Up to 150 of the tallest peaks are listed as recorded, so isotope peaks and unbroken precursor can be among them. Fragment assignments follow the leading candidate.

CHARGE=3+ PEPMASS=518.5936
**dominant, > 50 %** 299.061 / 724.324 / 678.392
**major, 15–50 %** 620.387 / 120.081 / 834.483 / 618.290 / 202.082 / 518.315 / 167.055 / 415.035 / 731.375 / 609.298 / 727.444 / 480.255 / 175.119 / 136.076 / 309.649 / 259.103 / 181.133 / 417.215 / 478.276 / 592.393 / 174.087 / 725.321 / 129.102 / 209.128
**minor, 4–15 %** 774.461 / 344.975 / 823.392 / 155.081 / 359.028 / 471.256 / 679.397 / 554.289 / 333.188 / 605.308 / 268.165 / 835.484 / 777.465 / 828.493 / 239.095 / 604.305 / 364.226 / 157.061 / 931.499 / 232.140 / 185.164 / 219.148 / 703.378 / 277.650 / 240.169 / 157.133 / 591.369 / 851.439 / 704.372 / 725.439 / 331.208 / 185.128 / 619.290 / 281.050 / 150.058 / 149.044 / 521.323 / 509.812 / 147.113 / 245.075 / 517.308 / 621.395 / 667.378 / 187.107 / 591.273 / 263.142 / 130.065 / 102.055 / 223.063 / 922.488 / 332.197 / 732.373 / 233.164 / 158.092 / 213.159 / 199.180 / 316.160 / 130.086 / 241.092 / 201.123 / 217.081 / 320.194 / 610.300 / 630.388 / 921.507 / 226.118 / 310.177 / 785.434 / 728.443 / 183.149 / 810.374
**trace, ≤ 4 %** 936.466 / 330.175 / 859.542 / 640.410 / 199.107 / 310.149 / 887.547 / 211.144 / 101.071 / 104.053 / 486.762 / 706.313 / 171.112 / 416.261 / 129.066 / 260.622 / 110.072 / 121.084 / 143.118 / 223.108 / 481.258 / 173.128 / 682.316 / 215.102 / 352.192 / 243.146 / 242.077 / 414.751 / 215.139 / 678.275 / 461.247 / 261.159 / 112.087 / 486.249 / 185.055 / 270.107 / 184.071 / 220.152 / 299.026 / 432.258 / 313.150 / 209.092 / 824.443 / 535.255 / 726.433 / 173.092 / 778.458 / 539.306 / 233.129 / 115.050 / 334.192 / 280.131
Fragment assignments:
102.06: Imm-E
104.05: Imm-M
112.09: Imm-R-NH3
120.08: Imm-F
121.08: Imm-F iso1
158.09: y1-NH3
175.12: y1
226.12: b2-NH3
232.14: y2
243.15: b2
309.65: b5^2
310.15: b5^2 iso1
316.16: y3-NH3
333.19: y3
334.19: y3 iso1
471.26: b4
480.26: y4
481.26: y4 iso1
554.29: b5-CH4SO
609.30: y5
610.30: y5 iso1
618.29: b5
619.29: b5 iso1
667.38: b6-CH4SO
703.38: a6
706.31: y6-H2O
724.32: y6
731.38: b6
732.37: b6 iso1
823.39: y7
Putative peptide: NKEVM[Oxidation]IVDEFTGR
Assignment confidence: 0.99
Formula: C66H108N18O23S; Calculated mass: 1552.7555 Da; Mass error: +2.2 ppm; Intensity explained: 27%; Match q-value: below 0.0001; Species: Marchantia polymorpha; Measured neutral mass: 1552.759 Da; Order not shown by the fragments: N1-K2, E3-V4
Further peaks fit a co-eluting peptide: NSGVSLFGVR, 2+, precursor 518.28. Ions: b2 202.08, b3 259.10, y3 331.21, y4 478.28, y6 678.39, y7 777.47, y8 834.48

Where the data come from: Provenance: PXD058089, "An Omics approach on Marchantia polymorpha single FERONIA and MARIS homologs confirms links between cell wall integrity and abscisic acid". Derived from Marchantia polymorpha. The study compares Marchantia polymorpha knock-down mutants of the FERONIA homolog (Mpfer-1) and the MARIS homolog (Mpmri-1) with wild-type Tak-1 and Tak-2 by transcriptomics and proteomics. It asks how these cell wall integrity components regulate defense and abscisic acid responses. The sample: run type: fraction series; material: thallus with rhizoids; pooled conditions: Tak-1, Tak-2, Mpfer-1, Mpmri-1; extract: strong cation exchange fractionation; fraction: SCX fraction 8. Protease: trypsin. The spectra come from Q Exactive Plus, and fragmentation was by HCD.